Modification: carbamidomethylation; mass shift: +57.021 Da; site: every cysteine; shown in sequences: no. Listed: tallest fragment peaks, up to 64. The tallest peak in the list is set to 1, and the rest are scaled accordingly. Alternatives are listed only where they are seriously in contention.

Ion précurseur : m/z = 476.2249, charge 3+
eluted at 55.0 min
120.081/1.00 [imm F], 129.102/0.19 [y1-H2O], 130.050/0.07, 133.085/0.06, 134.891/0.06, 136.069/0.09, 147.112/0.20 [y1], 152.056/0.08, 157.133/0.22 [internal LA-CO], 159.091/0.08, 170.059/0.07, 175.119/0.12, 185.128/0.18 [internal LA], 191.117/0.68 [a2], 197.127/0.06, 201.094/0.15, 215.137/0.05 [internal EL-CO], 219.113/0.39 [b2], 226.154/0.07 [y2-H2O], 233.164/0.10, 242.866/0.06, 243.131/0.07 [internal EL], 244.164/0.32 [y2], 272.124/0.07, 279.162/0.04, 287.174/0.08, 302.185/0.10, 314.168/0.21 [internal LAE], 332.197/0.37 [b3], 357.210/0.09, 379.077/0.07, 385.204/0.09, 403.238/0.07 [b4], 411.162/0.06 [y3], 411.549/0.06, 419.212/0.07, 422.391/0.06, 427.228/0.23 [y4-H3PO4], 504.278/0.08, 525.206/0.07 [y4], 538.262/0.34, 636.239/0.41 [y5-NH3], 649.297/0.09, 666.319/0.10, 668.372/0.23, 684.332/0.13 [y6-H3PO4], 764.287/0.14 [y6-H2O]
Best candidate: AFLAELEQNS[Phospho]PK
Assignment confidence: 99%
Formula: C60H96N15O23P | Theoretical neutral mass: 1425.6541 Da | Mass error: -0.9 ppm | Cleavages seen: 7 of 11 | Species: Homo sapiens

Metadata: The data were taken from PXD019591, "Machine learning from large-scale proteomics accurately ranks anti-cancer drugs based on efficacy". The sample comes from Homo sapiens. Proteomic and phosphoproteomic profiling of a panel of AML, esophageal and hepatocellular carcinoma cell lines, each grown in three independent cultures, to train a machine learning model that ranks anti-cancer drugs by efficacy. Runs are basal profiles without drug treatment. Experimental condition: material: cancer cell line. enzyme=trypsin. MS used: Q Exactive Plus.